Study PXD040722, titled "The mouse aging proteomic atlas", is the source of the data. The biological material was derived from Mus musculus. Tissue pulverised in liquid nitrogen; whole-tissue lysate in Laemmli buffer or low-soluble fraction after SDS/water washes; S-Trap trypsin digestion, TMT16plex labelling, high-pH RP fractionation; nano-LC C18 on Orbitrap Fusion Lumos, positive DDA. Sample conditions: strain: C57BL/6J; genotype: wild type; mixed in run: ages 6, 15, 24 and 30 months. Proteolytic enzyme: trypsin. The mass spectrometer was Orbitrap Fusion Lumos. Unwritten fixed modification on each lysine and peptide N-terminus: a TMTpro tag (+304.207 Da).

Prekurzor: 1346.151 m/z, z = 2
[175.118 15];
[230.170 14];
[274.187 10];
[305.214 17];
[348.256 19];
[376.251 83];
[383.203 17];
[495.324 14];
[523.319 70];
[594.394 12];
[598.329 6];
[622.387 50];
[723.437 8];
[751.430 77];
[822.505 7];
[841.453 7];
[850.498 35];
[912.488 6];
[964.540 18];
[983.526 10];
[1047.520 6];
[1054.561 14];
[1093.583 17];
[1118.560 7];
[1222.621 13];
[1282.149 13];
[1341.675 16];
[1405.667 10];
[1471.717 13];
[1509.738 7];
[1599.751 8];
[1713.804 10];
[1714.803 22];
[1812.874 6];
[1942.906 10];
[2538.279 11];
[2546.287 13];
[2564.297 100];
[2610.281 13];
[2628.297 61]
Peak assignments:
- 175.118: y1
- 274.187: y2
- 305.214: intact tag
- 348.256: a1
- 376.251: b1
- 495.324: a2
- 523.319: b2
- 594.394: a3
- 622.387: b3
- 723.437: a4
- 751.430: b4
- 822.505: a5
- 850.498: b5
- 964.540: b6
- 1047.520: y11-CH4SO
- 1093.583: b7
- 1118.560: y12-CH4SO
- 1222.621: b8
- 1405.667: y15-CH4SO
- 1509.738: b11
Sequence: AFVEVNEEGTEAAAATAGM[+15.9949]M[+15.9949]TVR - secure
Monoisotopic mass: 2690.2852 Da | Intensity explained: 57% | Bond coverage: 11 of 22 | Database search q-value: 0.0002